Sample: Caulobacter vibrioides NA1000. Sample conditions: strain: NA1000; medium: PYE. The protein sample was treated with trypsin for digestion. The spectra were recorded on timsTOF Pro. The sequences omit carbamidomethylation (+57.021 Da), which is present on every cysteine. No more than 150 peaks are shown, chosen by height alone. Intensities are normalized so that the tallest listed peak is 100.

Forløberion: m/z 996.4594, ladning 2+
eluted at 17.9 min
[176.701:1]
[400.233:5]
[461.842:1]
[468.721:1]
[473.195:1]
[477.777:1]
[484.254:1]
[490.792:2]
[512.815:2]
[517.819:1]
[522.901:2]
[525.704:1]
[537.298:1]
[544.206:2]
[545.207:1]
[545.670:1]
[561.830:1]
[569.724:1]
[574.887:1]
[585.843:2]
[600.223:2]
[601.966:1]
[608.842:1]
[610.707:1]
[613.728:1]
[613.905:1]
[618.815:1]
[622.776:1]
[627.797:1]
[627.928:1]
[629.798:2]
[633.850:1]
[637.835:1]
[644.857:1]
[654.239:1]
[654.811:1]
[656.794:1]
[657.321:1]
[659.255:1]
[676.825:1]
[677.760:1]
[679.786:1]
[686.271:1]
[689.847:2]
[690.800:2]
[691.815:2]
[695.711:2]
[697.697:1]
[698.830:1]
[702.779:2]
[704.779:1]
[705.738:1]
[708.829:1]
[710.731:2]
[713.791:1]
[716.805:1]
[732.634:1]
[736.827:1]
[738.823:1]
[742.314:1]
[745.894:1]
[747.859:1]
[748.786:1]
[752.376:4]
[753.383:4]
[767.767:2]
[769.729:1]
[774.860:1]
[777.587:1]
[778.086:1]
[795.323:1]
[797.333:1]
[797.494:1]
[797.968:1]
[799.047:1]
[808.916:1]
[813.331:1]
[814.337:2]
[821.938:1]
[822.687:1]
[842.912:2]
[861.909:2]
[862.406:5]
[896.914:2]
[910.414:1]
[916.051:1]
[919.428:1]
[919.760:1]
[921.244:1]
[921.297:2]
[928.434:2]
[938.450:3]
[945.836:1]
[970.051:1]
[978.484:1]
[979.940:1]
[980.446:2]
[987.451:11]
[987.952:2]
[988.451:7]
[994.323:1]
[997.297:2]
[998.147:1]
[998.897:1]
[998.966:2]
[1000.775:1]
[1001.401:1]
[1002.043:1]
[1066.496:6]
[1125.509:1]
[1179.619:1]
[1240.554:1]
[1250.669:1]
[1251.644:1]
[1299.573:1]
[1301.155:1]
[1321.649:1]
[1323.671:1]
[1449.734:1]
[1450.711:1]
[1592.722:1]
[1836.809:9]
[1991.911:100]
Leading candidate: GPN[Deamidated]GTDGAAALQADSQHGPAR
Probability: 0.70
Alternative assignments: none of these (confidence 0.30)
Fragment assignments: 400.233 (y4), 537.298 (y5), 600.223 (b7), 654.239 (b8-NH3), 742.314 (b9), 752.376 (y7), 795.323 (b10-H2O), 813.331 (b10), 861.909 (y18++), 910.414 (y19-H2O++), 919.428 (y19++), 938.450 (y9), 987.451 (p-H2O++), 987.952 (p-H2O++ iso1), 1066.496 (y10), 1125.509 (b13), 1240.554 (b14), 1321.649 (y13), 1449.734 (y15), 1592.722 (b17), 1991.911 (p)